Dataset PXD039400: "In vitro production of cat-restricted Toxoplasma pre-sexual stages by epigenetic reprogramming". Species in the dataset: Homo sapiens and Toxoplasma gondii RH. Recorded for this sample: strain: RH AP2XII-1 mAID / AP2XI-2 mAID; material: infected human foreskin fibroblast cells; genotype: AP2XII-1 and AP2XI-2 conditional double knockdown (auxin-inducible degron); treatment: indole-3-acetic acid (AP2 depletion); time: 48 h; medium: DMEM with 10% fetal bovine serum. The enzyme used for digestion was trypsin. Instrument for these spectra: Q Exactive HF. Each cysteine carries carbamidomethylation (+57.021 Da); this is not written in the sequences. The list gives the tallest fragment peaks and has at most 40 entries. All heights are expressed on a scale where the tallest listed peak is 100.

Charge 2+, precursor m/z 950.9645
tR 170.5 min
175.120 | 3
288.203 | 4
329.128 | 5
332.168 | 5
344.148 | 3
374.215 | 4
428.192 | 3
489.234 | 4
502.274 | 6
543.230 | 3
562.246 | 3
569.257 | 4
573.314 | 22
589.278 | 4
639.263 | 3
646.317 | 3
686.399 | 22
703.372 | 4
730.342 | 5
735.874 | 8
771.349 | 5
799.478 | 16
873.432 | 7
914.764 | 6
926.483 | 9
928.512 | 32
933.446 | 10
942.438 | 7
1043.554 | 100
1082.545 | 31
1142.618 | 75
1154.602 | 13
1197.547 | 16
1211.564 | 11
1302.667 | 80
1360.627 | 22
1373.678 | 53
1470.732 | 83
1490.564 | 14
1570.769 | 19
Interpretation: LDDSPACVDELLAQAQR [secure]
Elemental formula: C78H129N23O30S; Calculated monoisotopic mass: 1899.8996 Da; Mass error: +7.8 ppm; Bond coverage: 13 of 16; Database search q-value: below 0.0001; Measured neutral mass: 1899.914 Da; Residues whose order the peaks leave open: L1-D3, A15-Q16
Annotated peaks:
175.12 y1
329.13 int PAC
344.15 b3
374.22 y3
502.27 y4
573.31 y5
686.40 y6
735.87 y13++
799.48 y7
928.51 y8
942.44 precursor-NH3++
1043.55 y9
1142.62 y10
1302.67 y11
1373.68 y12
1470.73 y13